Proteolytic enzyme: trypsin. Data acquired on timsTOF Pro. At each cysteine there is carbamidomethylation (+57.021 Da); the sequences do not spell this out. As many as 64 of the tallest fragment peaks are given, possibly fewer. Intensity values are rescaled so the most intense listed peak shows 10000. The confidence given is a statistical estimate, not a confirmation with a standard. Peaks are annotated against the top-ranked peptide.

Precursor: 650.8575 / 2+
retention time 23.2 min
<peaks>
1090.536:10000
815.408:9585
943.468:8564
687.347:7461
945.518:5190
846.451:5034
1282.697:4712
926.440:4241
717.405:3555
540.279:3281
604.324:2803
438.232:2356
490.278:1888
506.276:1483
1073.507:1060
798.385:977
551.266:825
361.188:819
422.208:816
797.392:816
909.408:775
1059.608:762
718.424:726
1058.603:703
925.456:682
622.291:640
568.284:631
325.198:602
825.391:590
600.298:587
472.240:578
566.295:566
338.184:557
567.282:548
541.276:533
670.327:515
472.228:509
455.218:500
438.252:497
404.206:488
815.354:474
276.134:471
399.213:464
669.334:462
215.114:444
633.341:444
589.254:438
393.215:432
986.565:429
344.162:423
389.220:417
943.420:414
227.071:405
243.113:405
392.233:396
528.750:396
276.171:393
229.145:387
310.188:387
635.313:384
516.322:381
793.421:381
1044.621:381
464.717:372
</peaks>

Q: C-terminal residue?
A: Residue: arginine (R).

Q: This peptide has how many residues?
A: It has 11 residues.

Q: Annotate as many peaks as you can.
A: y4 = 490.278; y5 +N = 604.324; y6 +L = 717.405; y7 +E = 846.451; y8 +V = 945.518; y9 +I = 1058.603; b2 +QN = 243.113; b3-H2O = 338.184; b4-NH3 = 438.232; b5-H2O = 566.295; b5-NH3 = 567.282; b7-H2O = 793.421; a2 = 215.114; y9 iso1 = 1059.608

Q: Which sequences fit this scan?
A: QNIVELNPAFR
Probability correct: 99%

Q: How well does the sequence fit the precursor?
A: Referenced to the computed m/z of 650.8540, the error is +5.3 ppm.

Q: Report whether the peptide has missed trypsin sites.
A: No site was missed.

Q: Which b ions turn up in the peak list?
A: b2.